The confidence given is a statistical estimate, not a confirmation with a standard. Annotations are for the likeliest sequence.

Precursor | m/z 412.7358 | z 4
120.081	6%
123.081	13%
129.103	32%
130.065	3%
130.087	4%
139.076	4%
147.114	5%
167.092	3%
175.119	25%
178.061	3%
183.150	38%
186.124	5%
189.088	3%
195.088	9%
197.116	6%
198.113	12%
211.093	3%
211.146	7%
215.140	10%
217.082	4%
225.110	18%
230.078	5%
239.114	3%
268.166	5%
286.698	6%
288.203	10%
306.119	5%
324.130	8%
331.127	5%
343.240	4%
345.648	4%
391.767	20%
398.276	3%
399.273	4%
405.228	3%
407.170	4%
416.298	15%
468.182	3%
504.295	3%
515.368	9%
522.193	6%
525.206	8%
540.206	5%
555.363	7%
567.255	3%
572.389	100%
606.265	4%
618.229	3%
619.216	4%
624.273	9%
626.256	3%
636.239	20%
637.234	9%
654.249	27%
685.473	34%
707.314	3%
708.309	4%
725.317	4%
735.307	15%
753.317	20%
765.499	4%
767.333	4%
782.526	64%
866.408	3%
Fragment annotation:
y1 175.119
y2 288.203
y3 416.298
y4 515.368
y5 572.389
y5^2+ 286.698
y6 685.473
y6^2+ 343.240
y7 782.526
y7^2+ 391.767
b7 767.333
b8 866.408
y3-17 399.273
y5-17 555.363
y7-17 765.499
a2 215.140
GH-28 internal 167.092
PI-28 internal 183.150
TD-28 internal 189.088
GH internal 195.088
PI internal 211.146
TD internal 217.082
DN internal 230.078
HT internal 239.114
PIG internal 268.166
EGH-18 internal 306.119
EGH internal 324.130
TDN internal 331.127
IGVK internal 398.276
HTDN internal 468.182
Top hit: IEGHTDNVPIGVKLR
Estimated confidence: confident
Theoretical neutral mass: 1646.9104 Da
Intensity explained: 60%
Cleavages seen: 8 of 14
From protein: OmpA-like domain-containing protein (NITMOv2_2507, A0A0K2GD97)
Residues: 424-438
Organism: Nitrospira moscoviensis
Measured neutral mass: 1646.914 Da
Residues the ladder does not order: I1-N7

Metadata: Sample source (organism): Nitrospira moscoviensis. Recorded for this sample: strain: M-1; genome: NZ_CP011801.1; material: cells; medium: NOB mineral salts medium with nitrite; setting: membrane bioreactor, steady state; extract: membrane protein fraction (DDM solubilised). Protease for the digest: trypsin. The instrument used was Q Exactive.